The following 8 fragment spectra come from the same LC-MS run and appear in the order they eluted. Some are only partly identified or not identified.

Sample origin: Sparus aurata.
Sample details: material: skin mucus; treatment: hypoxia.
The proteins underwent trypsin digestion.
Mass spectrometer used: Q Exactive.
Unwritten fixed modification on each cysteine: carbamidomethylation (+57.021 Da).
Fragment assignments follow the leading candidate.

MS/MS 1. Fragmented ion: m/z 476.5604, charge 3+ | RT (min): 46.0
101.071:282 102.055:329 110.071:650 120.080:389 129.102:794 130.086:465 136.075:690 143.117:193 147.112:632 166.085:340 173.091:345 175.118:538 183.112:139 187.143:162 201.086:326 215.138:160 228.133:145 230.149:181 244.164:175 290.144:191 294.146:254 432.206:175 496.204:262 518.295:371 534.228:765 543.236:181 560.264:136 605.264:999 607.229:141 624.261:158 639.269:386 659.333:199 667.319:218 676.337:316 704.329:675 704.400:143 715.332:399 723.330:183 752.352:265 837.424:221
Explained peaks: no assignments
Candidates, best first: no reliable match

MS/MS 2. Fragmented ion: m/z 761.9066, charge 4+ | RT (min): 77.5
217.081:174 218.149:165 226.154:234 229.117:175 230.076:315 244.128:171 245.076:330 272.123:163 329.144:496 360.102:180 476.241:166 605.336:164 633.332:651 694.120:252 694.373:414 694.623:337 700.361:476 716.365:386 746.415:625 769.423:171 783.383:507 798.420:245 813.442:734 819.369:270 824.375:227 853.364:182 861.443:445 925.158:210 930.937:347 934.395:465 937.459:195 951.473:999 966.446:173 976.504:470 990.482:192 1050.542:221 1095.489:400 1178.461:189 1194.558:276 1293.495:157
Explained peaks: no assignments
Candidates, best first: none found

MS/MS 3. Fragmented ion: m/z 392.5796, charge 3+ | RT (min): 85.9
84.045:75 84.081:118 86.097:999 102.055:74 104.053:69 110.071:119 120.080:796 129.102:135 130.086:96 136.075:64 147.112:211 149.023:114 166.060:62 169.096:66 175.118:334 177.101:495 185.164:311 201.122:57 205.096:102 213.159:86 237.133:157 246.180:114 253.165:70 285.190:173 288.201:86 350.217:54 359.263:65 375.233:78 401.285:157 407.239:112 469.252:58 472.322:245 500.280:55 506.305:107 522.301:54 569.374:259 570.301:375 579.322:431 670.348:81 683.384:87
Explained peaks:
mz,ion
175.118,y1+
288.201,y2+
401.285,y3+
472.322,y4+
201.122,b2+
84.045,immonium E-H2O
86.097,immonium L/I
102.055,immonium E
120.080,immonium F
Candidates, best first:
#1 TVLFELAIIR as its M+1 isotope (very low, 35%)
#2 RLISASLFLR (very low, 15%)
#3 none of these (low, 50%)
More than one sequence is compatible with the scan.

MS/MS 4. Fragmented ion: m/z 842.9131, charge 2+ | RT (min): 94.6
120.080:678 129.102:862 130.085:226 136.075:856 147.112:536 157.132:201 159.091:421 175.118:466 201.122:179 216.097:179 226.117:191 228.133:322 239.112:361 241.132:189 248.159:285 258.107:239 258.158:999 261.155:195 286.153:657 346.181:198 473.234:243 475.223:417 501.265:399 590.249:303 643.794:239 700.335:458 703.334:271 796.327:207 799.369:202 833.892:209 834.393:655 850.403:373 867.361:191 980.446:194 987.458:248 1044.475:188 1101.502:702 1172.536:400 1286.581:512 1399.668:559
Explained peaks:
mz,ion
175.118,y1+
346.181,y3+
475.223,y4+
590.249,y5+
703.334,y6+
850.403,y7+
987.458,y8+
1044.475,y9+
1101.502,y10+
1172.536,y11+
1286.581,y12+
643.794,y12++
1399.668,y13+
700.335,y13++
286.153,b2+
258.158,a2+
834.393,p-NH3++
228.133,int LN
120.080,immonium F
159.091,immonium W
Candidates, best first:
#1 WVLNAGGHFIDENGR (high, 99%)
Bonds covered: 12 of 14
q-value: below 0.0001
Protein's organism: Sparus aurata

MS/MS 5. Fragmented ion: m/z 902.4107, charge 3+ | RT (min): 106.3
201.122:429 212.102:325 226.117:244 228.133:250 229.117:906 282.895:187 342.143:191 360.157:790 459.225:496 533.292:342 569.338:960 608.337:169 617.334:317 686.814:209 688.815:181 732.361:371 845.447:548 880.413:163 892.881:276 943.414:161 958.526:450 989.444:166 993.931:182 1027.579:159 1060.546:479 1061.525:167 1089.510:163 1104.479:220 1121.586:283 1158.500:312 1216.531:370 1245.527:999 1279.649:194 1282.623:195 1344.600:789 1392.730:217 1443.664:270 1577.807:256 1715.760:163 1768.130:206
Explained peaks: no assignments
Candidates, best first: unknown

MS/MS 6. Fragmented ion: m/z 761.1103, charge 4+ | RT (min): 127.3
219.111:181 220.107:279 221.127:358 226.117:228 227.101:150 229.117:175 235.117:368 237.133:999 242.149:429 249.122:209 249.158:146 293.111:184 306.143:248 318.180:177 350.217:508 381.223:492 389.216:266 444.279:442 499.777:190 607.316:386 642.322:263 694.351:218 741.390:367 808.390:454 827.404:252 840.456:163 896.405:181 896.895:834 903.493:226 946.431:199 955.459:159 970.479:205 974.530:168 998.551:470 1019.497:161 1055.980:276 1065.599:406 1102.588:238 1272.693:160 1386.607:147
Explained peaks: no assignments
Candidates, best first: not identified

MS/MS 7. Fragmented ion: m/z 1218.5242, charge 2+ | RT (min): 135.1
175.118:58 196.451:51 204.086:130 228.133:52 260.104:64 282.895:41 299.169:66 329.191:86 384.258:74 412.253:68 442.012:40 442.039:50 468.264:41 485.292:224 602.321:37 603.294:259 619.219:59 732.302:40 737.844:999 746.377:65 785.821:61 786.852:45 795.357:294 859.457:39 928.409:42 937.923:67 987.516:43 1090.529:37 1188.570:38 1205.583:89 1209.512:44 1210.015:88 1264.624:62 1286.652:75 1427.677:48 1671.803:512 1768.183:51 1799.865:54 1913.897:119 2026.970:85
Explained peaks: no assignments
Candidates, best first: no reliable match

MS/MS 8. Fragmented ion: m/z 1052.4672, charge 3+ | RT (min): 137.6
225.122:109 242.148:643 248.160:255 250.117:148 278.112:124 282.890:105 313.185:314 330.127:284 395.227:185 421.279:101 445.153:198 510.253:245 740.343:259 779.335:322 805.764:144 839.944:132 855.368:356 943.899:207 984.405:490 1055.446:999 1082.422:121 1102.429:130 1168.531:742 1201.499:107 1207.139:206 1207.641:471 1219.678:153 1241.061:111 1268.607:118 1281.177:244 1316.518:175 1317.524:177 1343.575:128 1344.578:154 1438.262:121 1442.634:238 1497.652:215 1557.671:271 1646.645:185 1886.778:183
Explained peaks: no assignments
Candidates, best first: unassigned